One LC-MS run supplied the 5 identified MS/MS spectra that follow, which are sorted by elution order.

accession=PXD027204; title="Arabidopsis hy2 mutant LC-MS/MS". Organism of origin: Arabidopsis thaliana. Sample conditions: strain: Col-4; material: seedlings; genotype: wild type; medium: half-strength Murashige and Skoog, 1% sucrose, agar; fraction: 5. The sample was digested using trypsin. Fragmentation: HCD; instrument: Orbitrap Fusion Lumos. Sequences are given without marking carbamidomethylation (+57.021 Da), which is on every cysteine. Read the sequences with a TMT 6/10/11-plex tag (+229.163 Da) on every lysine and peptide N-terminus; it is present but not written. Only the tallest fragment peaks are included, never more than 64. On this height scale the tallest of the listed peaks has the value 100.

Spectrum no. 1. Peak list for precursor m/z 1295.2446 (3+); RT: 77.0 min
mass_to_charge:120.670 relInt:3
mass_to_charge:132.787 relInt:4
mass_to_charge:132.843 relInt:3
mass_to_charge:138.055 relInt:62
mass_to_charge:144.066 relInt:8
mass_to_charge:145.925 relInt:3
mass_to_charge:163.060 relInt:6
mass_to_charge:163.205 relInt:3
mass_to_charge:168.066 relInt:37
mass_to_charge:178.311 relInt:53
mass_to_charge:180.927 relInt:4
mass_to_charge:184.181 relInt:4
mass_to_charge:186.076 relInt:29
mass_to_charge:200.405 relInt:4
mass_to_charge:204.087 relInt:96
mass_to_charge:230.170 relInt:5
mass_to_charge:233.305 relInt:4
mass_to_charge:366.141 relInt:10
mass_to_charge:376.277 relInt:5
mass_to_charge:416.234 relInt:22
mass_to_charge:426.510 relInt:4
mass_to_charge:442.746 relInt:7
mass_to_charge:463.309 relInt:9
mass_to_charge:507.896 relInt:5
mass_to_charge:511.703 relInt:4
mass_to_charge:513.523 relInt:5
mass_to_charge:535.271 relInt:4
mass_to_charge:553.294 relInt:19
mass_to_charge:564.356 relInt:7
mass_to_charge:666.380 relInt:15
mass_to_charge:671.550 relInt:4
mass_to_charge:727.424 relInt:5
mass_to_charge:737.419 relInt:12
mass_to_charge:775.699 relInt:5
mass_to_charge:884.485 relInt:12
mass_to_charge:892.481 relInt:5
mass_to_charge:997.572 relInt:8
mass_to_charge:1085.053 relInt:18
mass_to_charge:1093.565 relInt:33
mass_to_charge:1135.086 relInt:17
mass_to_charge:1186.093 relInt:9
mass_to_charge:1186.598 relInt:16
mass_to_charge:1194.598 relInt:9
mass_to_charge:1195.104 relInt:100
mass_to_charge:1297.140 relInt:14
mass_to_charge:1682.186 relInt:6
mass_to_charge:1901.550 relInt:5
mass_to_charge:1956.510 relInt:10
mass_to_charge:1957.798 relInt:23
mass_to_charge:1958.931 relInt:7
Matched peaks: 376.277 y1 +K, 463.309 y2 +S, 564.356 y3 +T, 727.424 y4 +Y, 416.234 b2 +AD, 553.294 b3 +H, 666.380 b4 +I, 737.419 b5 +A, 884.485 b6 +F, 442.746 b6++, 997.572 b7 +L, 138.055 oxonium HexNAc fragment, 144.066 oxonium HexNAc fragment, 168.066 oxonium HexNAc-2H2O, 186.076 oxonium HexNAc-H2O, 204.087 oxonium HexNAc, 366.141 oxonium HexHexNAc, 1093.565 Y0++, 1195.104 Y1++, 230.170 intact tag
Best match: ADHIAFLCGMNYTSK carrying about 1696 Da of N-glycan of unsettled composition, taking the precursor as the M+2 isotope peak
Certainty: high

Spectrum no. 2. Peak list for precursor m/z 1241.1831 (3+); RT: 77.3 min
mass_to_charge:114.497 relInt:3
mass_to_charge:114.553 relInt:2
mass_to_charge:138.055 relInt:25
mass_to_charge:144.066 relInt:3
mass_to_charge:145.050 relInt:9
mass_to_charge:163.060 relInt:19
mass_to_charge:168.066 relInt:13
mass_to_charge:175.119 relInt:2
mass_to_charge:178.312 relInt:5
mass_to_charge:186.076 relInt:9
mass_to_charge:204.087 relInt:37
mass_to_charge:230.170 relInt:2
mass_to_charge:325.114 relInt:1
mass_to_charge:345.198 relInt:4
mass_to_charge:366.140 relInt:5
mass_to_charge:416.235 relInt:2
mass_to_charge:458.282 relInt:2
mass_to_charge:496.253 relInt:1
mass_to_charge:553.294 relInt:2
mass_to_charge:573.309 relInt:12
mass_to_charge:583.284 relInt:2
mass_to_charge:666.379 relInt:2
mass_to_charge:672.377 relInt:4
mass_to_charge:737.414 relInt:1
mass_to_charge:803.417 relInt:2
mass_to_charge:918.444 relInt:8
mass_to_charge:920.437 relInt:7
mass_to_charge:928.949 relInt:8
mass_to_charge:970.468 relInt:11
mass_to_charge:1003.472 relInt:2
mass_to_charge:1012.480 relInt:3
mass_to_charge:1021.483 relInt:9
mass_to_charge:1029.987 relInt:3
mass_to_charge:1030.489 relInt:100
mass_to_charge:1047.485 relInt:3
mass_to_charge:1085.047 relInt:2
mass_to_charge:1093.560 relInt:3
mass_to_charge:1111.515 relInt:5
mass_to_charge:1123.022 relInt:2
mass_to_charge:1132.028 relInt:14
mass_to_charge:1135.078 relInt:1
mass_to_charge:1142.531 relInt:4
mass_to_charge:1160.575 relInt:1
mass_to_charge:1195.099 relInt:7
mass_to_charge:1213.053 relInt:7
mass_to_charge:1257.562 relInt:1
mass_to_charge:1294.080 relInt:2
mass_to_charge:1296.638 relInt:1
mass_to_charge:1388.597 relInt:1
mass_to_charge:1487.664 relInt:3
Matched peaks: 175.119 y1 +R, 496.253 y4 +TGY, 583.284 y5 +S, 345.198 b1 +D, 458.282 b2 +I, 573.309 b3 +D, 672.377 b4 +V, 803.417 b5 +M, 918.444 b6 +D, 1047.485 b7 +E, 1160.575 b8 +L, 138.055 oxonium HexNAc fragment, 144.066 oxonium HexNAc fragment, 168.066 oxonium HexNAc-2H2O, 186.076 oxonium HexNAc-H2O, 204.087 oxonium HexNAc, 366.140 oxonium HexHexNAc, 928.949 Y0++, 1030.489 Y1++, 1132.028 Y2++, 1213.053 Y3++, 1294.080 Y4++, 230.170 intact tag
Best match: DIDVMDELN(+1864.63)STGYR
Certainty: high

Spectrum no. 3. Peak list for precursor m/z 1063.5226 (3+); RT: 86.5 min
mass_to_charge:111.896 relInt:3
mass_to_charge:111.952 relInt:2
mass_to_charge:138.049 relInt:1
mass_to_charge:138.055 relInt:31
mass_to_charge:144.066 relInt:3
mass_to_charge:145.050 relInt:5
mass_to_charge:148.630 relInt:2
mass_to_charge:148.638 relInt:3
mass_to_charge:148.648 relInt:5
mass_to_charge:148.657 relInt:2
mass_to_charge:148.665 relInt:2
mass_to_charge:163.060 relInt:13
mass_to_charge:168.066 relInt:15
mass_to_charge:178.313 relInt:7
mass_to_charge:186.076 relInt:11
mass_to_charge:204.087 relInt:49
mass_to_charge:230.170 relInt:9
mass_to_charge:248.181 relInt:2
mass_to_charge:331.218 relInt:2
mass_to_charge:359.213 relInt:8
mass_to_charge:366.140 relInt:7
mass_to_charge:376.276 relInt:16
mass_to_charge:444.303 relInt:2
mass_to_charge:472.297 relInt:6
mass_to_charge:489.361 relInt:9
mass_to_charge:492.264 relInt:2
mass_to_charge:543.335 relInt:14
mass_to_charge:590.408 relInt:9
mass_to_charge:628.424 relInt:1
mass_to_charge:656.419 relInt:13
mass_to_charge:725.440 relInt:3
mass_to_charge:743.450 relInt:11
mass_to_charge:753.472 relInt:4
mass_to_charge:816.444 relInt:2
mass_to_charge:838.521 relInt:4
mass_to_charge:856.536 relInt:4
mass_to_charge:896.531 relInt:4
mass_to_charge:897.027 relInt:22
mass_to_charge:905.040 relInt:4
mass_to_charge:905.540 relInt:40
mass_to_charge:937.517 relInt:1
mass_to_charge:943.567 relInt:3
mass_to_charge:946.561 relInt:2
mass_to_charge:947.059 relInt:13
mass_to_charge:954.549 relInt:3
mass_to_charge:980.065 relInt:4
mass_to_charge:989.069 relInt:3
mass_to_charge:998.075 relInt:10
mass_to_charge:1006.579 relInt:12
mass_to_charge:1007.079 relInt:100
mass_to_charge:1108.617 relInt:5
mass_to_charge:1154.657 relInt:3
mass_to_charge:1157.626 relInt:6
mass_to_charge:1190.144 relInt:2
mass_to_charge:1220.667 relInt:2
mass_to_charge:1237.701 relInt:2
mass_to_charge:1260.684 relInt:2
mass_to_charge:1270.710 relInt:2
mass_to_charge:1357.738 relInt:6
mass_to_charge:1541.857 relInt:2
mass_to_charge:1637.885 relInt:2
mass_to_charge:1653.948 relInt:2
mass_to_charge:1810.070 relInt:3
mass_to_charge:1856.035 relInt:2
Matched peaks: 376.276 y1 +K, 489.361 y2 +L, 590.408 y3 +T, 753.472 y4 +Y, 954.549 y6 +SN, 1154.657 y8 +SI, 359.213 b1 +E, 472.297 b2 +I, 543.335 b3 +A, 656.419 b4 +I, 743.450 b5 +S, 856.536 b6 +I, 943.567 b7 +S, 1220.667 b9 +NY, 937.517 y6-NH3, 725.440 b5-H2O, 838.521 b6-H2O, 331.218 a1, 444.303 a2, 628.424 a4, 138.055 oxonium HexNAc fragment, 144.066 oxonium HexNAc fragment, 168.066 oxonium HexNAc-2H2O, 186.076 oxonium HexNAc-H2O, 204.087 oxonium HexNAc, 366.140 oxonium HexHexNAc, 905.540 Y0++, 1007.079 Y1++, 1108.617 Y2++, 1810.070 Y0, 230.170 intact tag
Best match: EIAISISN(+1378.48)YTLK
Certainty: high

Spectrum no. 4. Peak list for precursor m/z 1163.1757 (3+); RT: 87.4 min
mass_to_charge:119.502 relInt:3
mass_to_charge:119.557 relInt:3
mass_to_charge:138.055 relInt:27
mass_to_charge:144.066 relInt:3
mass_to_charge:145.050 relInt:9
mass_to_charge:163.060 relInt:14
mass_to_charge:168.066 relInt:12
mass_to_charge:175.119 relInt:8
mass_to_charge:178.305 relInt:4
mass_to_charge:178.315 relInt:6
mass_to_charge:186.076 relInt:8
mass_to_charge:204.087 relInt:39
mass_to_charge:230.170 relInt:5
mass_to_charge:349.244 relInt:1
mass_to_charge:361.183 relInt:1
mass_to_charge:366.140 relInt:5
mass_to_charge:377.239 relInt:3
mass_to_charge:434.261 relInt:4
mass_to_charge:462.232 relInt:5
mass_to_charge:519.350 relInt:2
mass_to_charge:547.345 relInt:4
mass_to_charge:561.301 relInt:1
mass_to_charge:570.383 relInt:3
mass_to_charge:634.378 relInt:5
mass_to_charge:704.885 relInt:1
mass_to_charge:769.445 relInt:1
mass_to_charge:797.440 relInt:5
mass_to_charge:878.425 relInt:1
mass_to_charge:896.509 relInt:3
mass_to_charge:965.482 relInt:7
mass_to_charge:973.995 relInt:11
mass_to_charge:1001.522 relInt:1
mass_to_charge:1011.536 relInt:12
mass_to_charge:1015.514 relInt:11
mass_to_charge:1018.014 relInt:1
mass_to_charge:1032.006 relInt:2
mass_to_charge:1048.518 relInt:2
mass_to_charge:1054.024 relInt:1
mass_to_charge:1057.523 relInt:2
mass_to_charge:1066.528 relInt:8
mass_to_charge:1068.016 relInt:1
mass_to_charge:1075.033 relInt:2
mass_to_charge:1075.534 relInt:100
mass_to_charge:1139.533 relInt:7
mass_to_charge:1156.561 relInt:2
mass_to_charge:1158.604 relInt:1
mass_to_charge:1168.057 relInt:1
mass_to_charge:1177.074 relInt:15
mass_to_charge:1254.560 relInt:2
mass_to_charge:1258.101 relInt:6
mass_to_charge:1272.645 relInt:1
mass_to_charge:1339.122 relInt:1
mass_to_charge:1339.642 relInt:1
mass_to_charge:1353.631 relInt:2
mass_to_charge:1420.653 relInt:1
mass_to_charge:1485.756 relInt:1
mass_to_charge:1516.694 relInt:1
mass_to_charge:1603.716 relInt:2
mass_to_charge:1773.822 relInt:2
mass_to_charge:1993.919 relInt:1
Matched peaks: 175.119 y1 +R, 361.183 y3 +AD, 462.232 y4 +T, 561.301 y5 +V, 377.239 b1 +F, 434.261 b2 +G, 547.345 b3 +L, 634.378 b4 +S, 797.440 b5 +Y, 896.509 b6 +V, 1011.536 b7 +D, 1158.604 b8 +F, 1272.645 b9 +N, 1485.756 b11 +NV, 349.244 a1, 519.350 a3, 769.445 a5, 138.055 oxonium HexNAc fragment, 144.066 oxonium HexNAc fragment, 168.066 oxonium HexNAc-2H2O, 186.076 oxonium HexNAc-H2O, 204.087 oxonium HexNAc, 366.140 oxonium HexHexNAc, 973.995 Y0++, 1075.534 Y1++, 1177.074 Y2++, 1258.101 Y3++, 1339.122 Y4++, 230.170 intact tag
Best match: FGLSYVDFNN(+1540.53)VTADR
Certainty: high

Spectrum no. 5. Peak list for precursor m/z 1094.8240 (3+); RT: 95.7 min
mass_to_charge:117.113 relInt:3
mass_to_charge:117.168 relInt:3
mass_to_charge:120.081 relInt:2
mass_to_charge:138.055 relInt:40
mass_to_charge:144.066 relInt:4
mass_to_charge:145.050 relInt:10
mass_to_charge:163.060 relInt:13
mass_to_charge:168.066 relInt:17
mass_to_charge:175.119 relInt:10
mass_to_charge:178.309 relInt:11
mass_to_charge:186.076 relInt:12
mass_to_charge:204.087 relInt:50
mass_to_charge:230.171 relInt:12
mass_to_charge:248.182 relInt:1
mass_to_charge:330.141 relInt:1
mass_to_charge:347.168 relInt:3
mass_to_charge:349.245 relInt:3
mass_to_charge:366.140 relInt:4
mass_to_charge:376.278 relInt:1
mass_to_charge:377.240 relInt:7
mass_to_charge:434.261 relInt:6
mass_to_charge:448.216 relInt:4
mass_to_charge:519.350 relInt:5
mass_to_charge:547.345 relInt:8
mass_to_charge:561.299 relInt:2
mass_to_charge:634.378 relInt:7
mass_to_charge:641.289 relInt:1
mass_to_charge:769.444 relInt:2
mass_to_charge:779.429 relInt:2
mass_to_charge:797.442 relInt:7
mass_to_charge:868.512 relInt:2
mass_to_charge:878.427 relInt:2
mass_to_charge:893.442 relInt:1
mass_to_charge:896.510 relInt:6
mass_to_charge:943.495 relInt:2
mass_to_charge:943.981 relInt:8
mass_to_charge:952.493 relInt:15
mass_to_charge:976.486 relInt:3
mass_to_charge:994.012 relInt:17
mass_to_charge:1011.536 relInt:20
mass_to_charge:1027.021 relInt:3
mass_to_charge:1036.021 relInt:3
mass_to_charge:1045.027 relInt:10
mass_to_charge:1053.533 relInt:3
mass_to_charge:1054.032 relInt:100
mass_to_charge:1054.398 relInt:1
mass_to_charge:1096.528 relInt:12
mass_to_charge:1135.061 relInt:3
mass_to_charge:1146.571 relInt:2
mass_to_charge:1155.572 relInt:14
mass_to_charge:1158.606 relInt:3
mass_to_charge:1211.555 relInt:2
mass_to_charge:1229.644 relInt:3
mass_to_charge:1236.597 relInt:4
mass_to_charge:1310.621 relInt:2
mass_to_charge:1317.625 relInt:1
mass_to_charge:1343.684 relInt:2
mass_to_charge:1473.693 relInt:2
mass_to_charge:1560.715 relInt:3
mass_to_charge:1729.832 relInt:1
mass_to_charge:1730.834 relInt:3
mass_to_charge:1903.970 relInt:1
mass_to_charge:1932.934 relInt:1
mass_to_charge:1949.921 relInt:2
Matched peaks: 175.119 y1 +R, 347.168 y3 +GD, 448.216 y4 +T, 561.299 y5 +I, 893.442 y8 +FAN, 377.240 b1 +F, 434.261 b2 +G, 547.345 b3 +L, 634.378 b4 +S, 797.442 b5 +Y, 896.510 b6 +V, 1011.536 b7 +D, 1158.606 b8 +F, 1229.644 b9 +A, 1343.684 b10 +N, 330.141 y3-NH3, 779.429 b5-H2O, 349.245 a1, 519.350 a3, 769.444 a5, 868.512 a6, 138.055 oxonium HexNAc fragment, 144.066 oxonium HexNAc fragment, 168.066 oxonium HexNAc-2H2O, 186.076 oxonium HexNAc-H2O, 204.087 oxonium HexNAc, 366.140 oxonium HexHexNAc, 952.493 Y0++, 1054.032 Y1++, 1155.572 Y2++, 1236.597 Y3++, 1317.625 Y4++, 1903.970 Y0, 120.081 immonium F, 230.171 intact tag
Best match: FGLSYVDFAN(+1378.48)ITGDR
Certainty: high